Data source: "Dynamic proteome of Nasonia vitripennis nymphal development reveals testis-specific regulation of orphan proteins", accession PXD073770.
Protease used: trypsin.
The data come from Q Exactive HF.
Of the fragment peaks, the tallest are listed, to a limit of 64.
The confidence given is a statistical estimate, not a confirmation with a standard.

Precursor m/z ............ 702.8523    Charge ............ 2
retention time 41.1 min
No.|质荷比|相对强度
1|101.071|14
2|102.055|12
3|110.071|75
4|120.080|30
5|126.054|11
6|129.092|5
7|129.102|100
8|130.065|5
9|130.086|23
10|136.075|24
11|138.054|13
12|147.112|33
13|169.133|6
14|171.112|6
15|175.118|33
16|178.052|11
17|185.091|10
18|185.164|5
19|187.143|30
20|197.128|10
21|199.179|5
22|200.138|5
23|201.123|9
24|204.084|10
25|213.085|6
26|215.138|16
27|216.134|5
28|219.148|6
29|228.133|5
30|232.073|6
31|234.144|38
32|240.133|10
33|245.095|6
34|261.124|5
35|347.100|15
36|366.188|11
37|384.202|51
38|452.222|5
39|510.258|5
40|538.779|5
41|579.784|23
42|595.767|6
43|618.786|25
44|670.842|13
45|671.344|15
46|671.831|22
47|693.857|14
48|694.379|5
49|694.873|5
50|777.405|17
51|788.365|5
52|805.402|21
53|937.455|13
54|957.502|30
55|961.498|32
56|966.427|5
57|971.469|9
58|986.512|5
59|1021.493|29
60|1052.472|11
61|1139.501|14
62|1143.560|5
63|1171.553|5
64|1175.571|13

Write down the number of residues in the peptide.
Residues: 12.

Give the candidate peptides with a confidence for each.
FVHPM(+15.99)PAVFESK - near certain

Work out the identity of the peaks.
129.10: y1-H2O, 110.07: imm H, 384.20: b3, 234.14: y2, 147.11: y1, 120.08: imm F, 957.50: y9-CH4SO, 1021.49: y9, 130.09: y1-NH3, 579.78: y10(2+), 777.41: y7, 693.86: precursor-H2O(2+), 102.06: imm E, 366.19: b3-H2O, 219.15: a2, 510.26: y4, 216.13: y2-H2O, 1171.55: b10, 1143.56: a10

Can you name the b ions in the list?
b3 and b10.

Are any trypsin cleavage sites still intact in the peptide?
The peptide contains none.

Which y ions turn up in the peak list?
y1, y2, y4, y7, y9 and y10.